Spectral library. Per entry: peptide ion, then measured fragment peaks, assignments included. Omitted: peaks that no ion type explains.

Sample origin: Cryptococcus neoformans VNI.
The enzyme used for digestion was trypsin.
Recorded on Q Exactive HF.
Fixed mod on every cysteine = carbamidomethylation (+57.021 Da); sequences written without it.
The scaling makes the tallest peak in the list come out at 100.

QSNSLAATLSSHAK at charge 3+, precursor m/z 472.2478
60.045	6	imm S
74.061	34	y1++
84.045	16	imm Q-NH3
84.082	11	imm K-NH3
86.097	100	imm L/I
87.056	8	imm N
101.072	16	a1
110.072	8	imm H
115.087	15	internal AA-CO
129.103	26	y1-H2O
130.087	16	y1-NH3
143.082	6	internal AA
147.113	38	y1
173.093	7	internal AT
187.145	10	internal TL-CO
201.124	5	y2-NH3
202.083	8	internal SN
209.104	5	internal HA
215.139	8	internal TL
218.151	5	y2
313.115	7	b3-NH3
355.209	5	y3
372.207	7	y7++
400.147	10	b4-NH3
407.725	6	y8++
417.173	8	b4
442.241	12	y4
512.249	5	b5-H2O
529.275	59	y5
583.286	16	b6-H2O
601.298	8	b6
642.360	23	y6
654.321	9	b7-H2O
743.405	14	y7
Match probability: 0.99

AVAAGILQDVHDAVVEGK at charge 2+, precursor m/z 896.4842
72.081	51	imm V
84.081	17	imm K-NH3
86.097	45	imm L/I
102.055	8	imm E
129.102	22	y1-H2O
143.118	16	a2
147.113	20	y1
171.113	36	b2
204.134	100	y2
214.156	41	a3
229.118	13	internal VE
242.149	59	b3
285.191	16	a4
313.186	18	b4
333.175	65	y3
342.213	12	a5
370.207	47	b5
432.245	73	y4
455.297	33	a6
483.292	73	b6
531.312	13	y5
596.378	20	b7
Match probability: 0.99

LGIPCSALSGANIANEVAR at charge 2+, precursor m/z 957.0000
70.066	22	imm P
86.097	100	imm L/I
175.118	33	y1
246.155	31	y2
284.197	15	b3
345.122	29	internal PCS
345.224	15	y3
416.159	29	internal PCSA
474.266	14	y4
529.241	37	internal PCSAL
541.282	19	b5
588.310	23	y5
659.345	26	y6
699.348	20	b7
815.400	65	y16++
Match probability: 0.99

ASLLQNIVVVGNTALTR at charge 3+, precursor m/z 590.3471
72.081	100	imm V
84.045	1	imm Q-NH3
86.097	40	imm L/I
87.056	3	imm N
129.102	3	internal VG-CO
157.097	2	internal VG
159.076	3	b2
171.149	6	internal VV-CO
172.071	2	internal GN
173.129	2	internal SL-CO
175.119	2	y1
199.144	5	internal VV
201.122	2	internal SL
216.097	2	internal NT
254.149	6	b3-H2O
272.159	4	b3
276.164	1	y2
327.203	2	internal NIV
356.191	2	internal LQN
389.250	5	y3
460.287	6	y4
513.303	2	b5
561.335	3	y5
627.347	3	b6
675.378	5	y6
714.387	2	y7-H2O
732.398	15	y7
740.426	4	b7
831.466	6	y8
Match probability: 0.99